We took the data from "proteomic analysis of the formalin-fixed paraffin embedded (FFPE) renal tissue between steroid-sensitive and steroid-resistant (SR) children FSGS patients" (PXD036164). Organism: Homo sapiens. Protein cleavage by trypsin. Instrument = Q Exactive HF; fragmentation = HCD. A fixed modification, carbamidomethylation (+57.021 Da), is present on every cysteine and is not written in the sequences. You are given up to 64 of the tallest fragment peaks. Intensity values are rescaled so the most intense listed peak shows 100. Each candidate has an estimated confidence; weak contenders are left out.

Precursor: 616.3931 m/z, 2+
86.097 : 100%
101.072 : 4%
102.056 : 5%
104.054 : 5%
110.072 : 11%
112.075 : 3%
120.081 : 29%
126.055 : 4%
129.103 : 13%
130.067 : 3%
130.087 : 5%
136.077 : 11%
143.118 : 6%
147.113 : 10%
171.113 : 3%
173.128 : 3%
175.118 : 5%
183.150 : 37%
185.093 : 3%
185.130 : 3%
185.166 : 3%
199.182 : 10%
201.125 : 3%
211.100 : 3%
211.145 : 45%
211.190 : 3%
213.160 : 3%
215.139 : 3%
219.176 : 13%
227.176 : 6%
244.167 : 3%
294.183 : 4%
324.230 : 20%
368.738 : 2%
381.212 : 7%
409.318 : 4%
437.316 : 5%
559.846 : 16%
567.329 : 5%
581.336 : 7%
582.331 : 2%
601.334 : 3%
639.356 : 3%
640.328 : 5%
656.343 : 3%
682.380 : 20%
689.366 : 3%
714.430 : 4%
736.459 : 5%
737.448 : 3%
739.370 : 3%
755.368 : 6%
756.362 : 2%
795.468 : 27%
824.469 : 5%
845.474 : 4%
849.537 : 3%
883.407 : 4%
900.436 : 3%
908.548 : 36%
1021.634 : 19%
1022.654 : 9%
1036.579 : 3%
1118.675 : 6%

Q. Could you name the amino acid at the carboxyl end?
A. K = lysine.

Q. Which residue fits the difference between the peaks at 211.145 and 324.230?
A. For a gap of 113.085, the match is leucine or isoleucine (L/I), with residue mass 113.084.

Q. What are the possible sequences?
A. IPLLLTSLSFK (0.99)

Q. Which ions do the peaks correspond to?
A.
* 86.10 = imm(L/I)
* 120.08 = imm(F)
* 129.10 = y1-H2O
* 130.09 = y1-NH3
* 147.11 = y1
* 173.13 = SL-CO internal
* 183.15 = a2
* 199.18 = LL-CO internal
* 201.13 = SL internal
* 211.15 = b2
* 215.14 = LT internal
* 227.18 = LL internal
* 294.18 = y2
* 324.23 = b3
* 381.21 = y3
* 409.32 = a4
* 437.32 = b4
* 559.85 = y10++
* 581.34 = y5
* 682.38 = y6
* 795.47 = y7
* 908.55 = y8
* 1021.63 = y9

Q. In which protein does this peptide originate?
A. Protein RRP5 homolog (PDCD11, Q14690), residues 1178 to 1188.

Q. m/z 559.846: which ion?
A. mz=559.846; ion=y10++; description=the last 10 residues (PLLLTSLSFK), charge 2+